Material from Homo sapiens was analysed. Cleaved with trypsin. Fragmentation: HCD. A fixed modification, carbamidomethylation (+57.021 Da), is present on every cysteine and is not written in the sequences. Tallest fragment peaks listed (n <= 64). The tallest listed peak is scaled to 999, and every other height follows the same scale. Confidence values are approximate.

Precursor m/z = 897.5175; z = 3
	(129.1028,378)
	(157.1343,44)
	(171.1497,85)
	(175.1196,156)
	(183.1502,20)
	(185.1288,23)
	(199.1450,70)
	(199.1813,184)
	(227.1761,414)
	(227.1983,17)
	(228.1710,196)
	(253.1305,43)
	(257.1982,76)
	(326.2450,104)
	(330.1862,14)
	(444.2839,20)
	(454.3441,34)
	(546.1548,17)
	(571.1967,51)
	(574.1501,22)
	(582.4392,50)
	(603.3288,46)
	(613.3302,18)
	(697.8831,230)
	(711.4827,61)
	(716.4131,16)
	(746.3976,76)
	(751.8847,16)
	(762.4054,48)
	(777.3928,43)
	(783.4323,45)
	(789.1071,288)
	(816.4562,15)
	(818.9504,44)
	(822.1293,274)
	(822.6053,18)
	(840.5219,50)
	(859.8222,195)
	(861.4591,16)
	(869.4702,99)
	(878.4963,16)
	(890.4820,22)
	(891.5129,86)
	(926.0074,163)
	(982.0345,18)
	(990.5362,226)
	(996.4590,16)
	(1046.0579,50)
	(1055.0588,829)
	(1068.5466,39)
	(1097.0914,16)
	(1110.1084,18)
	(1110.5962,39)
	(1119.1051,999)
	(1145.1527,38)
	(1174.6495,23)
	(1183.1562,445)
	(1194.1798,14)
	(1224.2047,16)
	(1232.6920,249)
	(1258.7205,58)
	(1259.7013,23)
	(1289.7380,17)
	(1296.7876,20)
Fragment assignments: {"y18 2+": 1119.1051, "y17 2+": 1055.0588, "y19 2+": 1183.1562, "b2": 227.1761, "y19 3+": 789.1071, "y20 3+": 822.1293, "y20 2+": 1232.6920, "y11 2+": 697.8831, "y16 2+": 990.5362, "int(VK)": 228.1710, "y21 3+": 859.8222, "a2": 199.1813, "y15 2+": 926.0074, "y1": 175.1196, "b3": 326.2450, "y14 2+": 869.4702, "precursor-H2O 3+": 891.5129, "int(KK)": 257.1982, "b6": 711.4827, "b21 2+": 1258.7205, "b7": 840.5219, "b5": 582.4392, "y17-H2O 2+": 1046.0579, "y12 2+": 762.4054, "y13 2+": 818.9504, "y18-NH3 2+": 1110.5962, "y8": 1068.5466, "b4": 454.3441, "y19-NH3 2+": 1174.6495, "b11": 1296.7876, "y5-NH3": 613.3302, "y16-NH3 2+": 982.0345, "y18-H2O 2+": 1110.1084, "b20 2+": 1194.1798}
Suggested sequence: ILVKKEELTLEGIRQFYINVER
Probability correct: 99%
Runners-up: n/a
Mods: none | Monoisotopic mass: 2689.5167 Da | Share of listed intensity explained: 82% | Cleavages seen: 14 of 21 | Taxon: Homo sapiens | Residues whose order the peaks leave open: G12-R14, Q15-V20